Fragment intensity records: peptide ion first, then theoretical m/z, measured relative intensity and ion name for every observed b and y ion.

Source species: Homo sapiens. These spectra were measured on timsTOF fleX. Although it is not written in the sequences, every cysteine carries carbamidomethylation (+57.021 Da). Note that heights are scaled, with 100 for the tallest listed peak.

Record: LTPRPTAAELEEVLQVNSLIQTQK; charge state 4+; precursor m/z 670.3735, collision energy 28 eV
pic 469.259 / 40 [b9++]
pic 504.278 / 7 [y4]
pic 515.798 / 48 [y9++]
pic 579.828 / 49 [y10++]
pic 617.362 / 32 [y5]
pic 654.843 / 100 [b12++]
pic 685.904 / 53 [y12++]
pic 704.378 / 48 [b13++]
pic 730.446 / 17 [y6]
pic 737.430 / 47 [b7]
pic 760.920 / 56 [b14++]
pic 808.468 / 64 [b8]
pic 817.478 / 18 [y7]
pic 824.949 / 63 [b15++]
pic 874.483 / 33 [b16++]
pic 931.505 / 53 [b17++]
pic 931.521 / 33 [y8]
pic 937.510 / 32 [b9]
pic 975.021 / 68 [b18++]
pic 1030.589 / 54 [y9]
pic 1050.594 / 37 [b10]
pic 1158.648 / 24 [y10]
pic 1202.658 / 42 [b22++]
pic 1407.748 / 33 [b13]

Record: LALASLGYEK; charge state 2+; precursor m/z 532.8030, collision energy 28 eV
pic 369.250 / 25 [b4]
pic 439.219 / 40 [y3]
pic 496.240 / 40 [y4]
pic 609.324 / 49 [y5]
pic 696.356 / 72 [y6]
pic 767.393 / 100 [y7]
pic 880.477 / 95 [y8]
pic 951.515 / 67 [y9]

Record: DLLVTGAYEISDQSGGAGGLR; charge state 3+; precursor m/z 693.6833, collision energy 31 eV
pic 229.118 / 80 [b2]
pic 342.202 / 100 [b3]
pic 441.271 / 59 [b4]
pic 473.283 / 69 [y5]
pic 587.326 / 71 [y7]
pic 670.377 / 35 [b7]
pic 674.358 / 65 [y8]
pic 705.336 / 44 [y14++]
pic 769.366 / 86 [y16++]
pic 802.417 / 46 [y9]
pic 917.444 / 48 [y10]
pic 1004.476 / 54 [y11]
pic 1117.560 / 79 [y12]

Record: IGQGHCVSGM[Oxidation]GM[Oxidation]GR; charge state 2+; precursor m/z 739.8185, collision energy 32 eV
pic 379.176 / 84 [y3]
pic 493.252 / 46 [b5]
pic 640.254 / 100 [y6]
pic 653.282 / 76 [b6]
pic 839.383 / 67 [b8]
pic 986.385 / 78 [y9]

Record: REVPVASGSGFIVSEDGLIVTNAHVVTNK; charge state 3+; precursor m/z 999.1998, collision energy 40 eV
pic 461.272 / 49 [y4]
pic 492.267 / 100 [y9++]
pic 544.280 / 61 [b11++]
pic 581.341 / 48 [b5]
pic 600.822 / 21 [b12++]
pic 654.885 / 87 [y12++]
pic 683.396 / 59 [y13++]
pic 739.410 / 18 [b7]
pic 740.910 / 51 [y14++]
pic 844.418 / 20 [b17++]
pic 848.947 / 57 [y16++]
pic 898.481 / 51 [y17++]
pic 900.960 / 59 [b18++]
pic 940.485 / 34 [b10]
pic 983.527 / 24 [y9]
pic 1082.595 / 47 [y10]
pic 1195.679 / 39 [y11]
pic 1200.637 / 50 [b12]
pic 1317.698 / 77 [b26++]
pic 1368.222 / 32 [b27++]
pic 1630.807 / 10 [b16]

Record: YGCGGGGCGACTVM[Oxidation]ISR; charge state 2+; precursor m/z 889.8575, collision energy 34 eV
pic 375.235 / 21 [y3]
pic 495.166 / 60 [b5]
pic 522.270 / 100 [y4]
pic 552.187 / 19 [b6]
pic 621.339 / 63 [y5]
pic 722.387 / 45 [y6]
pic 882.417 / 30 [y7]
pic 897.298 / 42 [b10]
pic 1341.571 / 34 [y13]
pic 1398.592 / 38 [y14]

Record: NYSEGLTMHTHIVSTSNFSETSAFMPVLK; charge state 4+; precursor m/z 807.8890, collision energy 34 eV
pic 456.318 / 62 [y4]
pic 494.188 / 12 [b4]
pic 551.210 / 33 [b5]
pic 561.797 / 62 [y10++]
pic 587.359 / 50 [y5]
pic 734.427 / 58 [y6]
pic 805.464 / 85 [y7]
pic 879.909 / 100 [b16++]
pic 892.496 / 45 [y8]
pic 936.931 / 77 [b17++]
pic 993.544 / 10 [y9]
pic 1010.465 / 27 [b18++]
pic 1048.030 / 80 [y19++]
pic 1053.981 / 24 [b19++]
pic 1118.502 / 18 [b20++]
pic 1169.026 / 47 [b21++]
pic 1271.547 / 9 [b11]

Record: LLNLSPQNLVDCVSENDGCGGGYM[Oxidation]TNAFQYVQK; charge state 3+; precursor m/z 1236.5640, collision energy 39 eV
pic 275.171 / 43 [y2]
pic 374.240 / 65 [y3]
pic 454.302 / 29 [b4]
pic 537.303 / 36 [y4]
pic 541.334 / 57 [b5]
pic 665.362 / 63 [y5]
pic 766.446 / 78 [b7]
pic 812.430 / 74 [y6]
pic 870.379 / 31 [y15++]
pic 880.489 / 68 [b8]
pic 883.467 / 50 [y7]
pic 956.404 / 90 [y17++]
pic 993.573 / 26 [b9]
pic 997.510 / 94 [y8]
pic 1092.641 / 14 [b10]
pic 1098.558 / 40 [y9]
pic 1121.462 / 100 [y20++]
pic 1207.668 / 75 [b11]
pic 1245.593 / 57 [y10]
pic 1251.012 / 65 [y22++]
pic 1358.060 / 86 [y24++]
pic 1414.602 / 69 [y25++]
pic 1466.767 / 50 [b13]
pic 1579.721 / 57 [y14]
pic 1627.695 / 42 [y29++]

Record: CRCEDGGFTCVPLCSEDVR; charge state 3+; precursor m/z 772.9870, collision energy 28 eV
pic 488.232 / 96 [y8++]
pic 605.289 / 43 [y5]
pic 622.218 / 46 [b10++]
pic 671.752 / 93 [b11++]
pic 720.279 / 44 [b12++]
pic 835.282 / 9 [b7]
pic 856.836 / 75 [b14++]
pic 964.873 / 90 [b16++]
pic 975.456 / 100 [y8]
pic 1074.525 / 46 [y9]
pic 1243.429 / 37 [b10]

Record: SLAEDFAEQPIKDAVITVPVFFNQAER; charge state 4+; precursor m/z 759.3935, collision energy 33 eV
pic 516.230 / 40 [b5]
pic 554.283 / 91 [y9++]
pic 617.300 / 62 [y5]
pic 734.336 / 62 [b7]
pic 758.370 / 65 [b14++]
pic 764.369 / 76 [y6]
pic 807.904 / 100 [b15++]
pic 863.378 / 19 [b8]
pic 911.437 / 38 [y7]
pic 914.970 / 42 [b17++]
pic 964.504 / 54 [b18++]
pic 991.437 / 26 [b9]
pic 1010.505 / 71 [y8]
pic 1107.558 / 11 [y9]
pic 1614.801 / 20 [b15]